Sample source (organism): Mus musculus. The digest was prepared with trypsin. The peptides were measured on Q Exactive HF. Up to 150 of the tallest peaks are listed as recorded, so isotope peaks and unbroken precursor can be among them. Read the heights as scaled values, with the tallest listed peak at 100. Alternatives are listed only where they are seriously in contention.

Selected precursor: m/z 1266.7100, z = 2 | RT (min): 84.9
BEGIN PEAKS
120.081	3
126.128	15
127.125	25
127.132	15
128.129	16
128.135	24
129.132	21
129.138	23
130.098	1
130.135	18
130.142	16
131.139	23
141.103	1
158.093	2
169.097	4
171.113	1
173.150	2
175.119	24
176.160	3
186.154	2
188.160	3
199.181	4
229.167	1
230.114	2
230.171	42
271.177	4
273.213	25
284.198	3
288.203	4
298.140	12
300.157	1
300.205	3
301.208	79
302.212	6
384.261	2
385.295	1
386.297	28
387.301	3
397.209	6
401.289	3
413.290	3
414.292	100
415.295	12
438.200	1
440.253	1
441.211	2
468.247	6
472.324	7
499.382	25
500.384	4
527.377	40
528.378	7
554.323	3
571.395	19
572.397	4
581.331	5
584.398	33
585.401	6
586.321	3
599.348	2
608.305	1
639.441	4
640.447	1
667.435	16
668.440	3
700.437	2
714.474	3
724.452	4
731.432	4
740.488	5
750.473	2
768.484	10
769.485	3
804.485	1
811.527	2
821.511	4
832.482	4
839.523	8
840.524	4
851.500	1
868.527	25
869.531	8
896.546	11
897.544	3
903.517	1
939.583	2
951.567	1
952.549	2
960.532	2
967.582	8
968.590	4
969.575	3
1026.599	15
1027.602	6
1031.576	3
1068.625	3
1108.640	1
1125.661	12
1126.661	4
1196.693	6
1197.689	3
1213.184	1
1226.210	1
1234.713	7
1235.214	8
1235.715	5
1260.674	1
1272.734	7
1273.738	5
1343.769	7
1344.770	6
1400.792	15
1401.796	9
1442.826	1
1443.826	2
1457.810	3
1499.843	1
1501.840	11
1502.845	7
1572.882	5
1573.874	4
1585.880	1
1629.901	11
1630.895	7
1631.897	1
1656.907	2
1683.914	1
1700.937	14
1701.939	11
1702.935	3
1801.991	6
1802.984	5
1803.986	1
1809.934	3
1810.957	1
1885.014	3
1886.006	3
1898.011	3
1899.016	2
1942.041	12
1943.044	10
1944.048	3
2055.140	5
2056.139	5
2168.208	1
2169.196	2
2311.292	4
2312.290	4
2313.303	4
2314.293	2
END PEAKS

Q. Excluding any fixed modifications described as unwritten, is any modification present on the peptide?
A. Yes. On the peptide: a TMT 6/10/11-plex tag on the N-terminus and oxidation on M5.

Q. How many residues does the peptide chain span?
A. 24 amino acid residues.

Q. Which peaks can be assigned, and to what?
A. 120.081 = immonium F; 126.128 = reporter; 127.125 = reporter; 127.132 = reporter; 128.129 = reporter; 128.135 = reporter; 129.132 = reporter; 129.138 = reporter; 130.135 = reporter; 130.142 = reporter; 131.139 = reporter; 141.103 = PA-CO internal; 158.093 = y(1)-NH3; 169.097 = PA internal; 171.113 = IG internal; 175.119 = y(1); 230.114 = TAG internal; 230.171 = cleaved tag; 271.177 = y(2)-NH3; 273.213 = a(1); 284.198 = LIG internal; 288.203 = y(2); 298.140 = PAE internal; 300.157 = AEV internal; 301.208 = b(1); 302.212 = b(1) isotope; 384.261 = y(3)-NH3; 386.297 = a(2); 387.301 = a(2) isotope; 397.209 = PAEV internal; 401.289 = y(3); 414.292 = b(2); 415.295 = b(2) isotope; 468.247 = PAEVA internal; 472.324 = y(4); 499.382 = a(3); 500.384 = a(3) isotope; 527.377 = b(3); 528.378 = b(3) isotope; 571.395 = y(5); 572.397 = y(5) isotope; 581.331 = PAEVAL internal; 584.398 = b(4); 585.401 = b(4) isotope; 667.435 = b(5)-CH4SO; 668.440 = b(5)-CH4SO isotope; 700.437 = y(6); 731.432 = b(5); 768.484 = b(6)-CH4SO; 769.485 = b(6)-CH4SO isotope; 804.485 = a(6); 832.482 = b(6); 839.523 = b(7)-CH4SO; 840.524 = b(7)-CH4SO isotope; 851.500 = y(8)-NH3; 868.527 = y(8); 869.531 = y(8) isotope; 896.546 = b(8)-CH4SO; 897.544 = b(8)-CH4SO isotope; 903.517 = b(7); 951.567 = y(9)-H2O; 952.549 = y(9)-NH3; 960.532 = b(8); 967.582 = b(9)-CH4SO; 968.590 = b(9)-CH4SO isotope; 969.575 = y(9); 1026.599 = y(10); 1027.602 = y(10) isotope; 1031.576 = b(9); 1068.625 = b(10)-CH4SO; 1108.640 = y(11)-NH3; 1125.661 = y(11); 1126.661 = y(11) isotope; 1196.693 = b(12)-CH4SO; 1197.689 = b(12)-CH4SO isotope; 1234.713 = parent-CH4SO++; 1235.214 = parent-CH4SO++ isotope; 1235.715 = parent-CH4SO++ 2nd isotope; 1260.674 = b(12); 1272.734 = y(12); 1273.738 = y(12) isotope; 1343.769 = y(13); 1344.770 = y(13) isotope; 1400.792 = y(14); 1401.796 = y(14) isotope; 1442.826 = b(14)-CH4SO; 1499.843 = b(15)-CH4SO; 1501.840 = y(15); 1502.845 = y(15) isotope; 1572.882 = y(16); 1573.874 = y(16) isotope; 1629.901 = y(17); 1630.895 = y(17) isotope; 1631.897 = y(17) 2nd isotope; 1683.914 = y(18)-NH3; 1700.937 = y(18); 1701.939 = y(18) isotope; 1702.935 = y(18) 2nd isotope; 1801.991 = y(19); 1802.984 = y(19) isotope; 1803.986 = y(19) 2nd isotope; 1885.014 = y(20)-CH4SO; 1886.006 = y(20)-CH4SO isotope; 1942.041 = y(21)-CH4SO; 1943.044 = y(21)-CH4SO isotope; 1944.048 = y(21)-CH4SO 2nd isotope; 2055.140 = y(22)-CH4SO; 2056.139 = y(22)-CH4SO isotope; 2168.208 = y(23)-CH4SO; 2169.196 = y(23)-CH4SO isotope

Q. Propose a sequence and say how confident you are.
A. {"(+229.16)-ALIGM(+15.99)TAGATGAFVGTPAEVALIR": "99%"}